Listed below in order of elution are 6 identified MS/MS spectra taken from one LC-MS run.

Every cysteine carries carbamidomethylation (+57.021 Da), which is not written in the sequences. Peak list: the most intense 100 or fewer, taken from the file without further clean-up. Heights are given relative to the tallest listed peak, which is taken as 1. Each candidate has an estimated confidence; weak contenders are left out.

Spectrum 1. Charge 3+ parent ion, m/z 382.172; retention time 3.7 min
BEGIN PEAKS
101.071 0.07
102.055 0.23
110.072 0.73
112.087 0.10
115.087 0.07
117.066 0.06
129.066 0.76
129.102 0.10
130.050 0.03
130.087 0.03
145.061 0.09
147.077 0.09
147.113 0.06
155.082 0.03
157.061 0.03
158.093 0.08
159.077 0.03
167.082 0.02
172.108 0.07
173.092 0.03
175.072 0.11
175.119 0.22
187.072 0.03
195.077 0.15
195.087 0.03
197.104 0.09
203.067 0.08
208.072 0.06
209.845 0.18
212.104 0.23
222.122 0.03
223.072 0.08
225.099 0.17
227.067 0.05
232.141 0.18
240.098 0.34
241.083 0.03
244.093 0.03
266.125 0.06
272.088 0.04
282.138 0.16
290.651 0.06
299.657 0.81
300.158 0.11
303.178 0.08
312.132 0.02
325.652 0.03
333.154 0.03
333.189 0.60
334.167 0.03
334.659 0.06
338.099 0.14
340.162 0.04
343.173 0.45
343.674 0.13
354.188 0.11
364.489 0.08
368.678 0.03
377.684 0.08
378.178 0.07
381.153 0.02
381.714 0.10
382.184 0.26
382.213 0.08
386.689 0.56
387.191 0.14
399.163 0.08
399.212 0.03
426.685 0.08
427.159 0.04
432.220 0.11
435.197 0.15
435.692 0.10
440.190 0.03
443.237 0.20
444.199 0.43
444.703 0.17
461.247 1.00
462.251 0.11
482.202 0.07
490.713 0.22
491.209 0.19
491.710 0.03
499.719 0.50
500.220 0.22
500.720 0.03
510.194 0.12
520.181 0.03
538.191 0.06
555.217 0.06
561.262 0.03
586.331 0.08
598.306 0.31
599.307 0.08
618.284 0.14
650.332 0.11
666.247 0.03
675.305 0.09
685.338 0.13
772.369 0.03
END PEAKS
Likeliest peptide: EQDSSHQTGR
Confidence: 99%
Matched intensity: 66%; Measured neutral mass: 1143.494 Da
Peak assignments: 175.12 is y1 | 232.14 is y2 | 333.19 is y3 | 461.25 is y4 | 598.31 is y5 | 299.66 is y5^2 | 685.34 is y6 | 343.17 is y6^2 | 772.37 is y7 | 386.69 is y7^2 | 444.20 is y8^2 | 158.09 is y1-NH3 | 443.24 is y4-H2O | 222.12 is y4-H2O^2 | 290.65 is y5-H2O^2 | 334.17 is y6-H2O^2 | 334.66 is y6-NH3^2 | 377.68 is y7-H2O^2 | 378.18 is y7-NH3^2 | 435.20 is y8-H2O^2 | 435.69 is y8-NH3^2 | 499.72 is y9-NH3^2 | 240.10 is b2-H2O | 241.08 is b2-NH3 | 666.25 is b6-H2O | 102.06 is a1 | 147.08 is int SS-CO | 157.06 is int SS-H2O | 159.08 is int TG | 175.07 is int SS | 197.10 is int SH-CO | 203.07 is int DS | 225.10 is int SH | 244.09 is int QD | 266.13 is int HQ | 312.13 is int SSH | 427.16 is int DSSH | 440.19 is int SSHQ | 101.07 is immonium Q | 110.07 is immonium H | 112.09 is immonium R-NH3 | 300.16 is y5^2 13C | 343.67 is y6^2 13C | 387.19 is y7^2 13C | 444.70 is y8^2 13C | 462.25 is y4 13C | 500.22 is y9-NH3^2 13C | 500.72 is y9-NH3^2 13C2 | 599.31 is y5 13C

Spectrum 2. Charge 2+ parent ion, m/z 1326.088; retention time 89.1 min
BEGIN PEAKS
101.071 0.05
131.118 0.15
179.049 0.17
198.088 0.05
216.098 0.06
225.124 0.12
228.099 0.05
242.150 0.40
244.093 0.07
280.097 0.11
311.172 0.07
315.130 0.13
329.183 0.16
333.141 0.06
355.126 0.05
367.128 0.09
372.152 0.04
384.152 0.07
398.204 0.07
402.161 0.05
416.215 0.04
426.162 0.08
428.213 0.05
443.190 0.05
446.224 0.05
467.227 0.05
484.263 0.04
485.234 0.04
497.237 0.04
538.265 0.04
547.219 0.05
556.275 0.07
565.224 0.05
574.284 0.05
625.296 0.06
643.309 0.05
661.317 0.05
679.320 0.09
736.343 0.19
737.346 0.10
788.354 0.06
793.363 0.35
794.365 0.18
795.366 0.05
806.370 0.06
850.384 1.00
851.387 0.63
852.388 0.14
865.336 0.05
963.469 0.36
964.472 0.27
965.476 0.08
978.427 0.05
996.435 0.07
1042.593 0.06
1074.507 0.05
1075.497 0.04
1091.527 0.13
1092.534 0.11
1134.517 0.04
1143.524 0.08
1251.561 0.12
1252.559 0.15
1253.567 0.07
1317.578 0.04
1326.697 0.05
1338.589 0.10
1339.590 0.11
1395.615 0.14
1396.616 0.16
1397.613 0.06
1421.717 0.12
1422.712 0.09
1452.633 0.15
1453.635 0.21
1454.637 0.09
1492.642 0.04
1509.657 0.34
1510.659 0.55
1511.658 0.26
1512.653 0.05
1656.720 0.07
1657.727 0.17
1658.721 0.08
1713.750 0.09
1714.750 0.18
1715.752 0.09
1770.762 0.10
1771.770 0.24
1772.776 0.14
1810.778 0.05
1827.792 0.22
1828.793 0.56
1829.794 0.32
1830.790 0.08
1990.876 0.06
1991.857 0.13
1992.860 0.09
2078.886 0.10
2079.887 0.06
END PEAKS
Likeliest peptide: LQSSSASYGGGFGGGSCQLGGGRGVSTC
Confidence: 99%
Matched intensity: 70%; Measured neutral mass: 2650.161 Da
Peak assignments: 179.05 is y1 | 280.10 is y2 | 367.13 is y3 | 679.32 is y6 | 736.34 is y7 | 793.36 is y8 | 850.38 is y9 | 963.47 is y10 | 1091.53 is y11 | 1251.56 is y12 | 1338.59 is y13 | 1395.62 is y14 | 1452.63 is y15 | 1509.66 is y16 | 1656.72 is y17 | 1713.75 is y18 | 1770.76 is y19 | 1827.79 is y20 | 242.15 is b2 | 329.18 is b3 | 416.22 is b4 | 574.28 is b6 | 661.32 is b7 | 1074.51 is y11-NH3 | 1492.64 is y16-NH3 | 1810.78 is y20-NH3 | 225.12 is b2-NH3 | 311.17 is b3-H2O | 398.20 is b4-H2O | 485.23 is b5-H2O | 556.28 is b6-H2O | 643.31 is b7-H2O | 806.37 is b8-H2O | 1134.52 is b25-NH3^2 | 1317.58 is precursor-NH3^2 | 198.09 is int QS-H2O | 216.10 is int QS | 333.14 is int SSSA | 101.07 is immonium Q | 737.35 is y7 13C | 794.37 is y8 13C | 795.37 is y8 13C2 | 851.39 is y9 13C | 852.39 is y9 13C2 | 964.47 is y10 13C | 965.48 is y10 13C2 | 1092.53 is y11 13C | 1252.56 is y12 13C | 1253.57 is y12 13C2 | 1339.59 is y13 13C | 1396.62 is y14 13C | 1397.61 is y14 13C2 | 1453.64 is y15 13C | 1454.64 is y15 13C2 | 1510.66 is y16 13C | 1511.66 is y16 13C2 | 1512.65 is y16 13C3 | 1714.75 is y18 13C | 1715.75 is y18 13C2

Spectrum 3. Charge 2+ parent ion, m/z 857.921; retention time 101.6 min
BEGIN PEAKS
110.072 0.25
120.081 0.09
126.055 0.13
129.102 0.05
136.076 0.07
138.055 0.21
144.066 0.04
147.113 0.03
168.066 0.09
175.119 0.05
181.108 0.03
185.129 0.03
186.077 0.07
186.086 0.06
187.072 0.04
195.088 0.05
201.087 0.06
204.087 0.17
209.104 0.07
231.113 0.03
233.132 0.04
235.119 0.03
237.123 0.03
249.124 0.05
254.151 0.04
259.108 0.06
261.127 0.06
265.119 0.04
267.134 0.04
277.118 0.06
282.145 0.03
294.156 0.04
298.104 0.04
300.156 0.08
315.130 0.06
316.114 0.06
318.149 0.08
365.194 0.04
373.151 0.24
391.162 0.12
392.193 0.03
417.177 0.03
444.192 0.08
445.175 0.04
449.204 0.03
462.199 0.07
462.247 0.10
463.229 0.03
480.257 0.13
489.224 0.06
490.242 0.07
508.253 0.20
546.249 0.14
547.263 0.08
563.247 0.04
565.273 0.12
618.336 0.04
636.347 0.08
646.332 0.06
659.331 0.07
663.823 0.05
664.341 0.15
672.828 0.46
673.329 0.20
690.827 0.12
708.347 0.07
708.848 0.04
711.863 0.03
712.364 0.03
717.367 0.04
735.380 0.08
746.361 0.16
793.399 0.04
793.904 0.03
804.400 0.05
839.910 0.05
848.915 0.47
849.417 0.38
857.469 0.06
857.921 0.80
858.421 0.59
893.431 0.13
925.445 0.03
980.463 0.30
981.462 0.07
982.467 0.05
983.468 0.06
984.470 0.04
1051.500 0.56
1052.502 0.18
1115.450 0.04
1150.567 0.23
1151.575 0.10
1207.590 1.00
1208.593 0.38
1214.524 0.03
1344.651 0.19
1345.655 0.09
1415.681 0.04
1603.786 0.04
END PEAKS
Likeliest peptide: EGLAHGVASFSLGPCGR
Confidence: 99%
Matched intensity: 74%; Measured neutral mass: 1713.827 Da
Peak assignments: 175.12 is y1 | 489.22 is y4 | 546.25 is y5 | 659.33 is y6 | 746.36 is y7 | 893.43 is y8 | 980.46 is y9 | 1051.50 is y10 | 1150.57 is y11 | 1207.59 is y12 | 1344.65 is y13 | 672.83 is y13^2 | 1415.68 is y14 | 708.35 is y14^2 | 793.40 is y16^2 | 187.07 is b2 | 300.16 is b3 | 508.25 is b5 | 565.27 is b6 | 664.34 is b7 | 735.38 is b8 | 663.82 is y13-H2O^2 | 282.15 is b3-H2O | 490.24 is b5-H2O | 547.26 is b6-H2O | 646.33 is b7-H2O | 717.37 is b8-H2O | 804.40 is b9-H2O | 480.26 is a5 | 636.35 is a7 | 848.92 is precursor-H2O^2 | 857.92 is precursor^2 | 181.11 is int AH-CO | 185.13 is int LA | 195.09 is int HG | 209.10 is int AH | 294.16 is int HGV | 365.19 is int AHGV | 110.07 is immonium H | 120.08 is immonium F | 673.33 is y13^2 13C | 708.85 is y14^2 13C | 793.90 is y16^2 13C | 849.42 is precursor-H2O^2 13C | 858.42 is precursor^2 13C | 981.46 is y9 13C | 982.47 is y9 13C2 | 1052.50 is y10 13C | 1151.58 is y11 13C | 1208.59 is y12 13C | 1345.66 is y13 13C

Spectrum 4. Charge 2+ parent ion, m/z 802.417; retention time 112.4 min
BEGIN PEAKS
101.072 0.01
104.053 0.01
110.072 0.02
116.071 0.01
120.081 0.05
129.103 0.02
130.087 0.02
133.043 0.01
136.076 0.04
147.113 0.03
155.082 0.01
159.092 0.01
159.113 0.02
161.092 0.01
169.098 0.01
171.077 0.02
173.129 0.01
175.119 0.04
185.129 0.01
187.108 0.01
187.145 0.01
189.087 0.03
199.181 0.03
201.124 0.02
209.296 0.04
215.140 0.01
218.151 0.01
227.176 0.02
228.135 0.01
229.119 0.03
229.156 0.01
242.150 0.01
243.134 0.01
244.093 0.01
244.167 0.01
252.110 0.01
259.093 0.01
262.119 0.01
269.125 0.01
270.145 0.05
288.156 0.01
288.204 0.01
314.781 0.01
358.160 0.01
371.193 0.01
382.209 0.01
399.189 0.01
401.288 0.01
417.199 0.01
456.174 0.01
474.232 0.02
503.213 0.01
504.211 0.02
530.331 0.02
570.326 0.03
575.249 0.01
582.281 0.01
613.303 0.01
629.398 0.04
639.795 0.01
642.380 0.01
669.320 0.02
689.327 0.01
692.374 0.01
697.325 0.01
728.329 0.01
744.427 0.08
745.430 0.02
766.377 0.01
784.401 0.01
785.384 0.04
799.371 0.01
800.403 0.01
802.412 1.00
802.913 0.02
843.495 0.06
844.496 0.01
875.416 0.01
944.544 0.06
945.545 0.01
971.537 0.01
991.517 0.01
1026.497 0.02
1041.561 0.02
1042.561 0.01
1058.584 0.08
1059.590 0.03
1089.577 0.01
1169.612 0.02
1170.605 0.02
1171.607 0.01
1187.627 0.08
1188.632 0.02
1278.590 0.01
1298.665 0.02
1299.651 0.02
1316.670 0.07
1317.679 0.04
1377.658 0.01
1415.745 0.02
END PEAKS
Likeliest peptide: TSVEENTVDVEILR
Confidence: 99%
Matched intensity: 77%; Measured neutral mass: 1602.819 Da
Peak assignments: 175.12 is y1 | 288.20 is y2 | 401.29 is y3 | 530.33 is y4 | 629.40 is y5 | 744.43 is y6 | 843.50 is y7 | 944.54 is y8 | 1058.58 is y9 | 1187.63 is y10 | 1316.67 is y11 | 1415.75 is y12 | 189.09 is b2 | 288.16 is b3 | 417.20 is b4 | 1041.56 is y9-NH3 | 1169.61 is y10-H2O | 1170.61 is y10-NH3 | 1298.67 is y11-H2O | 1299.65 is y11-NH3 | 171.08 is b2-H2O | 270.15 is b3-H2O | 399.19 is b4-H2O | 161.09 is a2 | 802.41 is precursor^2 | 159.11 is int SV-CO | 169.10 is int SV-H2O | 173.13 is int TV-CO | 187.11 is int SV | 199.18 is int IL-CO | 201.12 is int TV | 215.14 is int EI-CO | 227.18 is int IL | 229.12 is int VE | 243.13 is int EI | 244.09 is int EN | 259.09 is int EE | 358.16 is int VEE | 745.43 is y6 13C | 802.91 is precursor^2 13C | 844.50 is y7 13C | 945.55 is y8 13C | 1042.56 is y9-NH3 13C | 1059.59 is y9 13C | 1171.61 is y10-NH3 13C | 1188.63 is y10 13C | 1317.68 is y11 13C

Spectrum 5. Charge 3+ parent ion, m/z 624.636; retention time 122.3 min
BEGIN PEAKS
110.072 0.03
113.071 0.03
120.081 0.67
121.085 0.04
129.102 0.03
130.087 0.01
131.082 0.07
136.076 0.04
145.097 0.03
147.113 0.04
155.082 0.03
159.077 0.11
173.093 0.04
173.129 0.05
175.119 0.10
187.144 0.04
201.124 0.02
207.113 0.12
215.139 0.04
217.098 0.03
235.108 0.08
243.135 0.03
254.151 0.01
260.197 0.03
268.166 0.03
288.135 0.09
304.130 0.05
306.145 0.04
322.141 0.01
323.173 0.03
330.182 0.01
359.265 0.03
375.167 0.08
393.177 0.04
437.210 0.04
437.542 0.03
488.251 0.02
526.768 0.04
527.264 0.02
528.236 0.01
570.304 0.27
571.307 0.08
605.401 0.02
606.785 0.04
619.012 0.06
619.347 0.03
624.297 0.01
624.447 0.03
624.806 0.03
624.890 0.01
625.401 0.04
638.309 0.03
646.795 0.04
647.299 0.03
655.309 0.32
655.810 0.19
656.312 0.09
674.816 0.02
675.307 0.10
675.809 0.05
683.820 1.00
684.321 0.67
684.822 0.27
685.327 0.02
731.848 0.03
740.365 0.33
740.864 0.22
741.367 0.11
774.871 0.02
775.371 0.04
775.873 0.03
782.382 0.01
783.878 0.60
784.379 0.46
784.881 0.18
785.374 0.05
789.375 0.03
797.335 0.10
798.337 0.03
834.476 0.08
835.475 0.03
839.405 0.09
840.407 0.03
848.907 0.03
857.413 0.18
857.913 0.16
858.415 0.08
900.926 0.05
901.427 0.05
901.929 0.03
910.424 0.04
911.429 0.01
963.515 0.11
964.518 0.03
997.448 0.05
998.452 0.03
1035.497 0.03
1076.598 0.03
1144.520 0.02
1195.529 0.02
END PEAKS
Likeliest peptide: ASFSLGPCGRGPDFFTR
Confidence: 99%
Matched intensity: 84%; Measured neutral mass: 1870.886 Da
Peak assignments: 175.12 is y1 | 570.30 is y4 | 782.38 is y6 | 839.41 is y7 | 526.77 is y9^2 | 606.79 is y10^2 | 655.31 is y11^2 | 683.82 is y12^2 | 740.37 is y13^2 | 783.88 is y14^2 | 857.41 is y15^2 | 900.93 is y16^2 | 159.08 is b2 | 306.15 is b3 | 393.18 is b4 | 1035.50 is y9-NH3 | 1195.53 is y10-NH3 | 646.80 is y11-NH3^2 | 674.82 is y12-H2O^2 | 675.31 is y12-NH3^2 | 731.85 is y13-NH3^2 | 774.87 is y14-H2O^2 | 775.37 is y14-NH3^2 | 848.91 is y15-NH3^2 | 288.14 is b3-H2O | 375.17 is b4-H2O | 488.25 is b5-H2O | 131.08 is a2 | 155.08 is int GP | 173.13 is int SL-CO | 201.12 is int SL | 207.11 is int SF-CO | 217.10 is int SF-H2O | 235.11 is int SF | 268.17 is int LGP | 304.13 is int SFS-H2O | 322.14 is int SFS | 528.24 is int PCGRG | 120.08 is immonium F | 121.09 is immonium F 13C | 571.31 is y4 13C | 647.30 is y11-NH3^2 13C | 655.81 is y11^2 13C | 656.31 is y11^2 13C2 | 675.81 is y12-NH3^2 13C | 684.32 is y12^2 13C | 684.82 is y12^2 13C2 | 685.33 is y12^2 13C3 | 740.86 is y13^2 13C | 741.37 is y13^2 13C2 | 775.87 is y14-NH3^2 13C | 784.38 is y14^2 13C | 784.88 is y14^2 13C2 | 840.41 is y7 13C | 857.91 is y15^2 13C | 858.42 is y15^2 13C2 | 901.43 is y16^2 13C | 901.93 is y16^2 13C2

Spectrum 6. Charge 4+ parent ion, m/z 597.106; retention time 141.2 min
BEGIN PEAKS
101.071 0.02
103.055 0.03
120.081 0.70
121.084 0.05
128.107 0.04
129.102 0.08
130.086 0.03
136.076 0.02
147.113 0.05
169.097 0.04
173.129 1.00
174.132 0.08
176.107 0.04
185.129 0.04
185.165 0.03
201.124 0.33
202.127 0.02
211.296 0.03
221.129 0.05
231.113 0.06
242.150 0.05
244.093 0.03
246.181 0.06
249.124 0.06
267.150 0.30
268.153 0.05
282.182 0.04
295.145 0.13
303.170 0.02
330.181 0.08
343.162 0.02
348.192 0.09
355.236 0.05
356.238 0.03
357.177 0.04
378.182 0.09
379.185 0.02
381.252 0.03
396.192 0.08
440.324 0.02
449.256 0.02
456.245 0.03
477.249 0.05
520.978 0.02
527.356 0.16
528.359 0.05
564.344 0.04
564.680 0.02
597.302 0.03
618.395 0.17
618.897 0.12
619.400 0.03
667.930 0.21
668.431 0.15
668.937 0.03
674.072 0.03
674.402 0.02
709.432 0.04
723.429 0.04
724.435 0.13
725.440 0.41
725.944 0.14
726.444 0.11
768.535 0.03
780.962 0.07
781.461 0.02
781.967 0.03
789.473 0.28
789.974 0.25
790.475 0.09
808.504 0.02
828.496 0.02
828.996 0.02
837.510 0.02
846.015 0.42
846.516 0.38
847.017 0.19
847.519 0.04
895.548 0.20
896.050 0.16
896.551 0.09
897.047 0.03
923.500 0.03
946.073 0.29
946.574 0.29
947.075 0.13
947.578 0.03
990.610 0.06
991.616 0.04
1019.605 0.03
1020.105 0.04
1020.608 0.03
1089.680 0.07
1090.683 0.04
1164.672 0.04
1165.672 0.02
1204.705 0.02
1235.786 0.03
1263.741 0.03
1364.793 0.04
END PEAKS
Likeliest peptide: SLFFTVLQDVPVRDLKPAIVK
Confidence: 99%
Matched intensity: 89%; Measured neutral mass: 2384.395 Da
Peak assignments: 147.11 is y1 | 246.18 is y2 | 527.36 is y5 | 768.54 is y7 | 1235.79 is y11 | 618.40 is y11^2 | 667.93 is y12^2 | 725.44 is y13^2 | 789.47 is y14^2 | 846.02 is y15^2 | 564.34 is y15^3 | 895.55 is y16^2 | 946.07 is y17^2 | 1019.61 is y18^2 | 201.12 is b2 | 348.19 is b3 | 129.10 is y1-H2O | 130.09 is y1-NH3 | 780.96 is y14-NH3^2 | 330.18 is b3-H2O | 477.25 is b4-H2O | 173.13 is a2 | 169.10 is int PA | 185.13 is int AI | 221.13 is int FT-CO | 231.11 is int FT-H2O | 242.15 is int LQ | 244.09 is int QD | 249.12 is int FT | 267.15 is int FF-CO | 282.18 is int PAI | 295.15 is int FF | 343.16 is int QDV | 357.18 is int LQD | 378.18 is int FFT-H2O | 381.25 is int PAIV | 396.19 is int FFT | 456.25 is int VLQD | 709.43 is int PVRDLK | 101.07 is immonium Q | 120.08 is immonium F | 121.08 is immonium F 13C | 174.13 is a2 13C | 202.13 is b2 13C | 268.15 is int FF-CO 13C | 379.19 is int FFT-H2O 13C | 528.36 is y5 13C | 564.68 is y15^3 13C | 618.90 is y11^2 13C | 619.40 is y11^2 13C2 | 668.43 is y12^2 13C | 668.94 is y12^2 13C2 | 725.94 is y13^2 13C | 726.44 is y13^2 13C2 | 781.46 is y14-NH3^2 13C | 781.97 is y14-NH3^2 13C2 | 789.97 is y14^2 13C | 790.48 is y14^2 13C2 | 846.52 is y15^2 13C | 847.02 is y15^2 13C2 | 847.52 is y15^2 13C3 | 896.05 is y16^2 13C | 896.55 is y16^2 13C2 | 897.05 is y16^2 13C3 | 946.57 is y17^2 13C | 947.08 is y17^2 13C2 | 947.58 is y17^2 13C3 | 1020.11 is y18^2 13C | 1020.61 is y18^2 13C2

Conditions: The sample was obtained from Homo sapiens. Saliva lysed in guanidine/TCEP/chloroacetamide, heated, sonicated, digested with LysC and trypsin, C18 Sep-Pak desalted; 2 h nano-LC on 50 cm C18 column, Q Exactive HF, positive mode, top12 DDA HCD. Recorded for this sample: material: stimulated saliva; extract: LysC and trypsin digest; method: nano-LC C18 reversed phase, Q Exactive HF, top12 DDA HCD. Fragmentation technique: HCD.